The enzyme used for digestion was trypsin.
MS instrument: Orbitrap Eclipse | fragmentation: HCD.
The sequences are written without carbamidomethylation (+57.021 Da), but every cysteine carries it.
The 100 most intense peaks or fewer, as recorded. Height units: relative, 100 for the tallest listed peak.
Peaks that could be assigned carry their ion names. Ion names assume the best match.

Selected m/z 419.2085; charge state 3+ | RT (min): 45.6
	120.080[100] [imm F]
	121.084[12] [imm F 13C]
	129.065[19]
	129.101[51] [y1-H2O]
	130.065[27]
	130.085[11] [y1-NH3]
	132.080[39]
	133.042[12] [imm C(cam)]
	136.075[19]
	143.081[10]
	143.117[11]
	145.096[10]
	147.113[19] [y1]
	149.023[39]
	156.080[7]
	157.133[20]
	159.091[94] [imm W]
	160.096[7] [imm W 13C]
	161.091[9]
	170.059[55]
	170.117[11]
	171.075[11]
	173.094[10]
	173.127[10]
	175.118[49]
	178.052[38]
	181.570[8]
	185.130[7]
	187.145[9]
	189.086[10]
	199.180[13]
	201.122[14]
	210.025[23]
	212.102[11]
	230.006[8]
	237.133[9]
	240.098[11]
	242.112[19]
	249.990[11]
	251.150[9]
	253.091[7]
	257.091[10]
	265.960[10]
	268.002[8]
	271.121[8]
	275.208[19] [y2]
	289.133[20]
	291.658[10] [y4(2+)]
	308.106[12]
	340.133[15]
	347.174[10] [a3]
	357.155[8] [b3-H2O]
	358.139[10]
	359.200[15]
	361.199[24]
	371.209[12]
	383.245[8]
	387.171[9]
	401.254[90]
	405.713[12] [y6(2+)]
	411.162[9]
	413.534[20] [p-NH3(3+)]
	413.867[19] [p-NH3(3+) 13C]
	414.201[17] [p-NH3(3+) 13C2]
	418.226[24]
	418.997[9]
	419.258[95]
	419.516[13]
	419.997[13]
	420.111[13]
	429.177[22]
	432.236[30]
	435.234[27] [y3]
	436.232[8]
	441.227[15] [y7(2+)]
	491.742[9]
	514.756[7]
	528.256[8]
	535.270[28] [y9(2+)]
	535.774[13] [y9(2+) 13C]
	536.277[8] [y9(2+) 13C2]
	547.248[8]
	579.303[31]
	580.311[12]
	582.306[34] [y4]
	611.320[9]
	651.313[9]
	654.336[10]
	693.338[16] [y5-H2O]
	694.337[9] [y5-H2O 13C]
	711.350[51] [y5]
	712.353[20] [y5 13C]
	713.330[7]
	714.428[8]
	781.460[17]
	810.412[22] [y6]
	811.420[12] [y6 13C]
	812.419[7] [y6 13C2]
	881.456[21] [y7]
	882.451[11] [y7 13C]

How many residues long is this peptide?
Number of residues: 10.

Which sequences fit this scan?
WSTAVEFCKK (0.99)

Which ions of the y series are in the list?
y1, y2, y3, y4, y5, y6, y7 and y9.

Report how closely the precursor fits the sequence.
That is an error of -2.4 ppm, since the calculated m/z is 419.2095.

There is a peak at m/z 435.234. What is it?
m/z 435.234, ion y3, the last 3 residues (CKK), charge 1+.